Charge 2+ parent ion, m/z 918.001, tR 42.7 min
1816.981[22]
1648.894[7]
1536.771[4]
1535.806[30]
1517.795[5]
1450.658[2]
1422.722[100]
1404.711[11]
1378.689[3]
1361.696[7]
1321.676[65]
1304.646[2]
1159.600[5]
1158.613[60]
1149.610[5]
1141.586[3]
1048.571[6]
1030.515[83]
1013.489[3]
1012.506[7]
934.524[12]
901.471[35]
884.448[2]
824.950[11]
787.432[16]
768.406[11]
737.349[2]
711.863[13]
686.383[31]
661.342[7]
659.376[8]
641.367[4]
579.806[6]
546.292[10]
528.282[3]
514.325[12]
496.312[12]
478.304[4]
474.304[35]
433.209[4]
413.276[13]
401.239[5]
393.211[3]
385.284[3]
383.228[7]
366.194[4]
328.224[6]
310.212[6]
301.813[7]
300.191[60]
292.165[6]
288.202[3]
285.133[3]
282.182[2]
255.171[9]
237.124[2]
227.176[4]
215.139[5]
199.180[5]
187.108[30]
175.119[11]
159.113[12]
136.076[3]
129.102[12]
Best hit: SVIITYKENTPDSVIR
Reliability: firm, 99%
Monoisotopic mass: 1833.9836 Da; Bonds covered: 12 of 15; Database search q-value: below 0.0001; Source protein: Proteinase inhibitor, propeptide (SMACR_02308, A0A8S8ZTN0); Protein positions: 25-40; Species: Sordaria macrospora; Precursor neutral mass: 1833.987 Da; Order not shown by the fragments: S1-V2, P11-D12, S13-V14
Ion assignments: {"imm(Y)": 136.076, "a_2": 159.113, "y_1": 175.119, "b_2": 187.108, "internal-II-CO": 199.180, "internal-IT": 215.139, "internal-II": 227.176, "b_3-H2O": 282.182, "y_2": 288.202, "internal-YK": 292.165, "b_3": 300.191, "internal-IIT-H2O": 310.212, "internal-IIT": 328.224, "a_4": 385.284, "internal-TYK": 393.211, "b_4": 413.276, "y_4": 474.304, "b_5-H2O": 496.312, "b_5": 514.325, "y_10^2": 579.806, "b_6-H2O": 659.376, "y_11^2": 661.342, "y_6": 686.383, "y_12^2": 711.863, "y_13^2": 768.406, "y_7": 787.432, "y_14^2": 824.950, "y_8-NH3": 884.448, "y_8": 901.471, "b_8": 934.524, "y_9-H2O": 1012.506, "y_9-NH3": 1013.489, "y_9": 1030.515, "b_9": 1048.571, "y_10-NH3": 1141.586, "b_10": 1149.610, "y_10": 1158.613, "y_11-NH3": 1304.646, "y_11": 1321.676, "b_12": 1361.696, "y_12-H2O": 1404.711, "y_12": 1422.722, "y_13-H2O": 1517.795, "y_13": 1535.806, "y_14": 1648.894}

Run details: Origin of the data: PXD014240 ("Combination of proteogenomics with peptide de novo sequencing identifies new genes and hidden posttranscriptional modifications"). The sample is from Sordaria macrospora. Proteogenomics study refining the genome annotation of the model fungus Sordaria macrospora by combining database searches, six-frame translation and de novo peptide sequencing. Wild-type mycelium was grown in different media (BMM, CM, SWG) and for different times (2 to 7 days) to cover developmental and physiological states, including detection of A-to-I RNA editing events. Sample conditions: strain: R19027 (wild type); genotype: wild type; genome: PRJNA391581; material: mycelium; time: 7 days; medium: BMM liquid medium; method: trypsin digestion, pH 8. Digestion protease: trypsin.